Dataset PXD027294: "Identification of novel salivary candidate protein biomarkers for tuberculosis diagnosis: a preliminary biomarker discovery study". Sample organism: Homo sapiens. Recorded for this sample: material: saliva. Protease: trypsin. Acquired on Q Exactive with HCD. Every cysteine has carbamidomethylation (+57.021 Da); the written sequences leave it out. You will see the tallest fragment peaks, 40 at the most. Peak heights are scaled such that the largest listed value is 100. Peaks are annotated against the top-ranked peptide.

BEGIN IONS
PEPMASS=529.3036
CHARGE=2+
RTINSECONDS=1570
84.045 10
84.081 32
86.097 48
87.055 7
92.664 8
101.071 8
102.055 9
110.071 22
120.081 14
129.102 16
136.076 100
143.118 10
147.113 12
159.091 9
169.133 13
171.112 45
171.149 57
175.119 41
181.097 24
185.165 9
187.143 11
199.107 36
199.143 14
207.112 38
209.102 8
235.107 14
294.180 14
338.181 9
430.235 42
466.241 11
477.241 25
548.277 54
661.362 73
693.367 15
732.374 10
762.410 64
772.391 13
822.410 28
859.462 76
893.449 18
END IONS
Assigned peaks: 84.045 imm. Q-17, 86.097 imm. L/I, 101.071 imm. Q, 171.112 PT-28 internal, 171.149 a2, 175.119 y1, 181.097 PT-18 internal, 199.107 PT internal, 199.143 b2, 430.235 y8^2+, 477.241 y4, 548.277 y5, 661.362 y6, 762.410 y7, 859.462 y8
Proposed sequence: VVPTLASQSR [secure]
Modified residues: none | Monoisotopic mass: 1056.5928 Da | Precursor neutral mass: 1056.593 Da